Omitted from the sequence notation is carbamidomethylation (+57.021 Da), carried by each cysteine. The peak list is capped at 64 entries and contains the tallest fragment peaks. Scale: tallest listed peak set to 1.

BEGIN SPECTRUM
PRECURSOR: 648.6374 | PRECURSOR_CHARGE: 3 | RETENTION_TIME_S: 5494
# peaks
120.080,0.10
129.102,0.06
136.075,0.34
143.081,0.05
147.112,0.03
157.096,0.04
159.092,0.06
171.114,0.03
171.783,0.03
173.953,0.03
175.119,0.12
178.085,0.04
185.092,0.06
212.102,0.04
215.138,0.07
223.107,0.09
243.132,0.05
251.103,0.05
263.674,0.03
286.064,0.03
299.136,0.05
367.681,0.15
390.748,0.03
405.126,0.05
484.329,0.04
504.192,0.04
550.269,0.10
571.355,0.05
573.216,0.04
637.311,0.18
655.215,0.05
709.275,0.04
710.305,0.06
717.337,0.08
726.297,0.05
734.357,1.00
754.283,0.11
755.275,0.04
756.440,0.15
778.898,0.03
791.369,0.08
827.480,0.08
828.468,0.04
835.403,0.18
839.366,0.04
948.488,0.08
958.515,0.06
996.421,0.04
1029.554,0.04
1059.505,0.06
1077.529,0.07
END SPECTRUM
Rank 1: YSSSDDVIELTPSNFNR - 0.99
Molecular formula: C83H126N22O32; Precursor error: -0.2 ppm; Bonds covered: 10 of 16; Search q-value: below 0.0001; Species: Homo sapiens; Neutral mass: 1942.890 Da; Peptide ends: one end was not made by the enzyme; Order not fixed by the main ion series: Y1-S2, S3-D6, N14-N16
Annotation: immonium F (120.080) | immonium Y (136.075) | internal PS-CO (157.096) | y(1) (175.119) | internal PS (185.092) | internal LT (215.138) | a(2) (223.107) | internal IE (243.132) | b(2) (251.103) | internal PSN (299.136) | y(6)(2+) (367.681) | internal SSDD (405.126) | y(4) (550.269) | y(5) (637.311) | b(6) (655.215) | y(6)-NH3 (717.337) | a(7) (726.297) | y(6) (734.357) | b(7) (754.283) | y(7) (835.403) | y(8) (948.488) | b(9) (996.421) | y(9)-H2O (1059.505) | y(9) (1077.529)

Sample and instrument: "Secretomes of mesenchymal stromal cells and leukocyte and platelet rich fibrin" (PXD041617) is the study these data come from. Sample organism: Homo sapiens. Conditions of this sample: material: L-PRF conditioned medium; extract: conditioned medium, 3 kDa ultrafiltration. For digestion, trypsin was used. Setup: LTQ Orbitrap Elite, HCD.